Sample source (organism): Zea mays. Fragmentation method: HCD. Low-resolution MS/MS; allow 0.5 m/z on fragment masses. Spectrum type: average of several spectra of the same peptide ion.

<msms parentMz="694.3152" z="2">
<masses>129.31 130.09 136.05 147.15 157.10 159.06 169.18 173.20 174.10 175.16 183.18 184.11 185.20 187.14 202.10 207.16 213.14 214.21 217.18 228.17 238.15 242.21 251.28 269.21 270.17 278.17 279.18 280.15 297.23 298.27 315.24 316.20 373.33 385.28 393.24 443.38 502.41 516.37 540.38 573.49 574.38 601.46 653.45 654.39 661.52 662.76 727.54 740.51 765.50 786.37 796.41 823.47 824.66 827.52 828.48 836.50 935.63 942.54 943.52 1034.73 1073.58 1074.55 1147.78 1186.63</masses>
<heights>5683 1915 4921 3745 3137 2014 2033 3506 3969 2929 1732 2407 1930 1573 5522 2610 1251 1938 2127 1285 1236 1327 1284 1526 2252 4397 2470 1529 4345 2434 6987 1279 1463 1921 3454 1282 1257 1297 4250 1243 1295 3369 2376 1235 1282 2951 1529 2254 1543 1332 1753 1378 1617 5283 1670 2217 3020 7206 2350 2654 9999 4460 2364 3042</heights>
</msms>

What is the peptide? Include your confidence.
NSIMDSSLFDMK
Certainty: very high, 99%

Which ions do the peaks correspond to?
- y1, 147.15
- a2, 174.10
- b2-H2O, 184.11
- b2, 202.10
- y2, 278.17
- b3-H2O, 297.23
- b3, 315.24
- y3, 393.24
- y4, 540.38
- y5, 653.45
- y5 M+1, 654.39
- y6, 740.51
- y7, 827.52
- y7 M+1, 828.48
- y8, 942.54
- y8 M+1, 943.52
- y9, 1073.58
- y9 M+1, 1074.55
- y10, 1186.63

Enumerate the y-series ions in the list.
y1, y2, y3, y4, y5, y6, y7, y8, y9 and y10.

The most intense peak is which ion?
The peak at m/z 1073.58 comes from y9, that is, the last 9 residues (MDSSLFDMK), charge 1+.

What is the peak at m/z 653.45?
m/z 653.45 is due to y5, that is, the last 5 residues (LFDMK), charge 1+.